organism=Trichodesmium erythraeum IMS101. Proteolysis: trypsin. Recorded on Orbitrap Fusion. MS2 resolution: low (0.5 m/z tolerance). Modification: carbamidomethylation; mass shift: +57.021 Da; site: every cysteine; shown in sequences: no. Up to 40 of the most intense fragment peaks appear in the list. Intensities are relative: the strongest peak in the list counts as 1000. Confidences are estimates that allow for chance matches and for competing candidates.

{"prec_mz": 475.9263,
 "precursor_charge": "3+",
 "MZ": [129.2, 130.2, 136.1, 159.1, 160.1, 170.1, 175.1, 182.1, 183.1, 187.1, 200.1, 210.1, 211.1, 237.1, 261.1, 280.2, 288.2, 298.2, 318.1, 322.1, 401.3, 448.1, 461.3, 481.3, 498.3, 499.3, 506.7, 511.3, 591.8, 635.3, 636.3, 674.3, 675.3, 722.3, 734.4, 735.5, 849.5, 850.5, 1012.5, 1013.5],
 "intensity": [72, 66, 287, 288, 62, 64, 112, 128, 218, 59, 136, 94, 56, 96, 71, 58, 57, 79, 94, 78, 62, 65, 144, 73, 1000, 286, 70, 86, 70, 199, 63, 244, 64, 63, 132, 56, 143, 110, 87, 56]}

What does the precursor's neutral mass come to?
1424.757 Da; that is (m/z − 1.00728) times 3.

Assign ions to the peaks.
  175.1 y1
  288.2 y2
  401.3 y3
  498.3 y4
  635.3 y5
  318.1 y5++
  734.4 y6
  849.5 y7
  1012.5 y8
  506.7 y8++
  481.3 y4-NH3
  210.1 b2-H2O
  674.3 b5-H2O
  200.1 a2
  136.1 Imm-Y
  159.1 Imm-W
  499.3 y4 iso1
  636.3 y5 iso1
  735.5 y6 iso1
  1013.5 y8 iso1

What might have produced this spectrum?
QVWYDVHPLIR, 0.99

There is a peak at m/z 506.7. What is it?
The ion observed at m/z 506.7 is y8++. It represents the last 8 residues (YDVHPLIR), charge 2+.

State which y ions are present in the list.
y1, y2, y3, y4, y5, y6, y7 and y8.

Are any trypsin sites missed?
No site was missed.